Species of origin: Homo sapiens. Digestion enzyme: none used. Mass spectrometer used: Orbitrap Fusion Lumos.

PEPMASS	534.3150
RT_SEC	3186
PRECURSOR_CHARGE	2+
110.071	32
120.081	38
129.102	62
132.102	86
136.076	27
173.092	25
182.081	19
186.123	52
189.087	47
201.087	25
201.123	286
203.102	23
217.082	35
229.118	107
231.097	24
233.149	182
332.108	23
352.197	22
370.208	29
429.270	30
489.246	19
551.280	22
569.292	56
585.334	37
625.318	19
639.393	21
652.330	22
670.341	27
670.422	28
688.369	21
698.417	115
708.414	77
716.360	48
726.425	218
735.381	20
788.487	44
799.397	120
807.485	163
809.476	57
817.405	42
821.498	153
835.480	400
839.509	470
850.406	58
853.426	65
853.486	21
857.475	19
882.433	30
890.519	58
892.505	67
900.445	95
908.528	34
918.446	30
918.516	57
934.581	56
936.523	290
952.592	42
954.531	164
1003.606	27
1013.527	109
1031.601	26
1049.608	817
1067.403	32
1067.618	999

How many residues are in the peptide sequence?
The peptide is 9 residues long.

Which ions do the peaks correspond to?
132.102	y1 +I
233.149	y2 +T
370.208	y3 +H
639.393	y5 +RI
726.425	y6 +S
839.509	y7 +L
952.592	y8 +I
229.118	b2 +DI
585.334	b5 +LSR
698.417	b6 +I
835.480	b7 +H
936.523	b8 +T
352.197	y3-H2O
708.414	y6-H2O
821.498	y7-H2O
934.581	y8-H2O
918.516	b8-H2O
201.123	a2
670.422	a6
807.485	a7
908.528	a8
1067.618	precursor
110.071	immonium H

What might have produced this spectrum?
DILSRIHTI
P(correct): 0.99
Runners-up: none in contention
Probably mixed in: SEDFVGHLY (2+, m/z 533.75): y1 182.081, b2 217.082, b3 332.108, y4 489.246, y6 735.381, y7 850.406